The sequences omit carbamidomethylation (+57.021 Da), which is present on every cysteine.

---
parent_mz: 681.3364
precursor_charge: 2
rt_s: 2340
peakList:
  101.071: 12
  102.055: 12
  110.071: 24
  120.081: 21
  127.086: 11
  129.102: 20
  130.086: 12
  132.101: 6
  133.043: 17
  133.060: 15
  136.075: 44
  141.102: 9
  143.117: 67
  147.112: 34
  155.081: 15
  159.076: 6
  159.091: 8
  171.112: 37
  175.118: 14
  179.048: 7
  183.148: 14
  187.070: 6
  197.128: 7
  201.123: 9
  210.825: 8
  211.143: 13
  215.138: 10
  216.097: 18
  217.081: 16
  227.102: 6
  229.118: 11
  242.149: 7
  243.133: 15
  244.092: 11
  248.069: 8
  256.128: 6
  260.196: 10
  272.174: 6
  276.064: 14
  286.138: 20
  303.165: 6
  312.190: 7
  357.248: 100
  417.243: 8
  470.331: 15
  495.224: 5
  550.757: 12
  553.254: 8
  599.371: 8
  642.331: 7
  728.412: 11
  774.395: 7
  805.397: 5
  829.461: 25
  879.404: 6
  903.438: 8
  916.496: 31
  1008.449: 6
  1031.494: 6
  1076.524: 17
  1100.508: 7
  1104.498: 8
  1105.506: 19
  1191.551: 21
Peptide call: GLDCSTEEIPIK (high)
Mods: only the fixed ones
Elemental formula: C57H96N14O22S
Backbone bonds with an ion: 10 of 11
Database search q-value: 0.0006
Residues the ladder does not order: G1-L2
Marked peaks: 102.055 immonium E; 129.102 y1-H2O; 130.086 y1-NH3; 133.043 immonium C(cam); 143.117 a2; 147.112 y1; 171.112 b2; 183.148 IP-CO internal; 201.123 LD-CO internal; 211.143 IP internal; 215.138 EI-CO internal; 229.118 LD internal; 243.133 EI internal; 248.069 CS internal; 260.196 y2; 276.064 DC internal; 286.138 b3; 357.248 y3; 470.331 y4; 599.371 y5; 728.412 y6; 829.461 y7; 916.496 y8; 1076.524 y9; 1191.551 y10

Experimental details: Species: Actinia fragacea. Sample details: extract: SDT buffer protein extract, trypsin digest. The protease used was trypsin. These spectra were measured on Q Exactive HF.